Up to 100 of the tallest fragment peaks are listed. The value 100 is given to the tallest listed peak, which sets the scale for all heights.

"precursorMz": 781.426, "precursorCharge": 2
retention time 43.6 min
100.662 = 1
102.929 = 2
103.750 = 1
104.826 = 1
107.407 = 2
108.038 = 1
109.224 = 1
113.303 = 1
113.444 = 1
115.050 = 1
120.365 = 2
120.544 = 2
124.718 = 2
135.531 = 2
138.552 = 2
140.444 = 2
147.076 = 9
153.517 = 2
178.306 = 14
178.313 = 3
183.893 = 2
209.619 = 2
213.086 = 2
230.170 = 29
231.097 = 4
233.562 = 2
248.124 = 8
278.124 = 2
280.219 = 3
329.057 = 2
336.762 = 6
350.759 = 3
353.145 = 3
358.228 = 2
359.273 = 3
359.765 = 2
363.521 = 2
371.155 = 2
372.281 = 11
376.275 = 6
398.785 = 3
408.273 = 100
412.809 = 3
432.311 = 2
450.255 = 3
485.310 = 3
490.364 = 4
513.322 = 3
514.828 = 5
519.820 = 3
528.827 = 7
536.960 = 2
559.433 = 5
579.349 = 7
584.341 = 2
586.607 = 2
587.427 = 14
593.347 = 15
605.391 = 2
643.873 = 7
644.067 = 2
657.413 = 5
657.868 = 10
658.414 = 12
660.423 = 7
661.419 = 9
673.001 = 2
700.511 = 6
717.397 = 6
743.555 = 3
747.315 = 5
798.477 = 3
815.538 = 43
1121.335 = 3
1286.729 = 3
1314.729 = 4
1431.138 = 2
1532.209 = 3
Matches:
  [+229.1629]-K[+229.1629]LDPGSEETQ | 99%
Molecular formula: C61[13C]8H114N14[15N]2O24 | Protein: Elongation factor 1-gamma (Eef1g, Q9D8N0) | Organism: Mus musculus | Measured neutral mass: 1560.837 Da
Peak assignments: 147.076 [y_1 +Q] | 248.124 [y_2 +T] | 747.315 [y_7] | 587.427 [b_1 +[+229.1629]-K[+229.1629]] | 700.511 [b_2 +L] | 815.538 [b_3 +D] | 485.310 [b_5++ +PG] | 528.827 [b_6++ +S] | 593.347 [b_7++ +E] | 1314.729 [b_8 +E] | 657.868 [b_8++] | 231.097 [y_2-NH3] | 519.820 [b_6-H2O++] | 584.341 [b_7-H2O++] | 559.433 [a_1] | 1286.729 [a_8] | 371.155 [internal PGSE] | 230.170 [cleaved tag]

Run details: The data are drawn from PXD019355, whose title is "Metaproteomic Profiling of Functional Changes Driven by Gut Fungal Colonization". This one is from Mus musculus. Recorded for this sample: material: jejunal tissue. Enzymatic digestion was performed using trypsin. Precursors were fragmented using HCD; instrument: Orbitrap Fusion Lumos.